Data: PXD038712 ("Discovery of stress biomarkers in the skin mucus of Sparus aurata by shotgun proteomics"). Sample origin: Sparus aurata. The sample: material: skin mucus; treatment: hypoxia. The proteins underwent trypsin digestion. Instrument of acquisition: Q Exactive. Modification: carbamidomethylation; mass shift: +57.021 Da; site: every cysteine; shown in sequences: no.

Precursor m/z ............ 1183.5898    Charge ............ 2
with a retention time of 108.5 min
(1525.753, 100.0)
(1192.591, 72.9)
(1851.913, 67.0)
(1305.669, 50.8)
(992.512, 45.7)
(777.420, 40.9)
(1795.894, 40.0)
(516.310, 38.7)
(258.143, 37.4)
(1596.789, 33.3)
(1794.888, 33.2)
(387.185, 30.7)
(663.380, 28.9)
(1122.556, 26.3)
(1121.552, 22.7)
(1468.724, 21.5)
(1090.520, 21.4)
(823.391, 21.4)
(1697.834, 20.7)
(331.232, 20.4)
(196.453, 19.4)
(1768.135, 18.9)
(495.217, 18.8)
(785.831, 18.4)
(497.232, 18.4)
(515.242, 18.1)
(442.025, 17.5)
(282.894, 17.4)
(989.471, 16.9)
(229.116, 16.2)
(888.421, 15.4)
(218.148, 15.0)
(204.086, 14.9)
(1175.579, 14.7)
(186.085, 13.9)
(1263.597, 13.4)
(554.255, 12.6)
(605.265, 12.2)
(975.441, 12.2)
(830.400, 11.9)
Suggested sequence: TGVEQGPTAGYLAESQNFGQLAK
Match confidence: high
Lower-ranked matches: none found
Chemical formula: C103H160N28O36
Calculated mass: 2365.1550 Da
Error: +4.2 ppm
Matched intensity: 78%
Bonds covered: 17 of 22
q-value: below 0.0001
Protein match: Trifunctional enzyme subunit alpha, mitochondrial (HADHA, A0A671Z208)
Position in protein: 310-332
Protein's organism: Sparus aurata
Order not fixed by the main ion series: T1-V3, S15-Q16, G19-Q20, A22-K23
Annotation:
* 1525.753 = y14
* 1192.591 = y11
* 1851.913 = y18
* 1305.669 = y12
* 992.512 = y9
* 777.420 = y7
* 1795.894 = y17 isotope
* 516.310 = y5
* 258.143 = b3
* 1596.789 = y15
* 1794.888 = y17
* 387.185 = b4
* 663.380 = y6
* 1122.556 = y10 isotope
* 1121.552 = y10
* 1468.724 = y13
* 823.391 = b9-H2O
* 1697.834 = y16
* 331.232 = y3
* 497.232 = b5-H2O
* 515.242 = b5
* 229.116 = VE internal
* 218.148 = y2
* 186.085 = QG internal
* 554.255 = b6-H2O